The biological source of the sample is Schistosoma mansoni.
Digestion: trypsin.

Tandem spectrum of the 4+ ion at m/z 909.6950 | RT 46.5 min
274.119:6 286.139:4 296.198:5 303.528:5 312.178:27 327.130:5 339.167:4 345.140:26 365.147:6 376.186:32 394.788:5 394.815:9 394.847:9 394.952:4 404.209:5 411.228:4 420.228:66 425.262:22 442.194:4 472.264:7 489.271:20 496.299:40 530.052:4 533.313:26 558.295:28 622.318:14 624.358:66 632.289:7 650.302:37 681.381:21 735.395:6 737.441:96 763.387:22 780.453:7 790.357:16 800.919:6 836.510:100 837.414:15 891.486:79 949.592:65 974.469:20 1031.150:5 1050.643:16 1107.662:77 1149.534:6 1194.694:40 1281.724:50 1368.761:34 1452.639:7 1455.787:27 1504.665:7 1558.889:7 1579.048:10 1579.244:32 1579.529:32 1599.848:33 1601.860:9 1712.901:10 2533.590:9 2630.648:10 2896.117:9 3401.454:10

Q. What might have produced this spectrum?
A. SEQPPGPSSVSQHSSSSEQLGSSSSSGTIVLQALHR (0.99)

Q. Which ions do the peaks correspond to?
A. 312.178 is y2, 327.130 is b3-18, 339.167 is internal PGPS, 345.140 is b3, 425.262 is y3, 442.194 is b4, 496.299 is y4, 624.358 is y5, 737.441 is y6, 790.357 is b16^2+, 836.510 is y7, 949.592 is y8, 1050.643 is y9, 1107.662 is y10, 1194.694 is y11, 1281.724 is y12, 1368.761 is y13, 1455.787 is y14, 1599.848 is y16